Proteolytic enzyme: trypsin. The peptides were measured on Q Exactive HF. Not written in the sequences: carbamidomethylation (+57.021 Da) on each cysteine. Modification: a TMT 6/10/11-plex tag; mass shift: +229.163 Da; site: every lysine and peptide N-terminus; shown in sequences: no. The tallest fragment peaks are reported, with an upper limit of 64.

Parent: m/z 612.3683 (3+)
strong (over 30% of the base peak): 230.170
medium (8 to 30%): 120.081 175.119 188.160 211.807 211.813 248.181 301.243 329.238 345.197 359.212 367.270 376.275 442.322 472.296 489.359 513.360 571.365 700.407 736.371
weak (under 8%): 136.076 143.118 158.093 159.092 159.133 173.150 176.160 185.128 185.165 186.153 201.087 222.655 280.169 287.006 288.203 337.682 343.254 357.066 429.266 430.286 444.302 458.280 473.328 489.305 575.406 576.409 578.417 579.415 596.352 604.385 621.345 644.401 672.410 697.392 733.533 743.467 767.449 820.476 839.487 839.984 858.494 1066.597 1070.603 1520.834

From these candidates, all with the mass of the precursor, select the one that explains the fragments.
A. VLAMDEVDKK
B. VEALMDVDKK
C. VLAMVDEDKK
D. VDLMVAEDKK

Answer: C

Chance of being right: 0.99
Explained peaks:
intact tag	230.17
b1+	329.24
y1+	376.28
a1+	301.24
b3+	513.36
y2++	367.27
b2+	442.32
b4+	644.40
y4++	489.31
b6+	858.49
b5+	743.47
y6++	596.35
y2+	733.53
y8++	697.39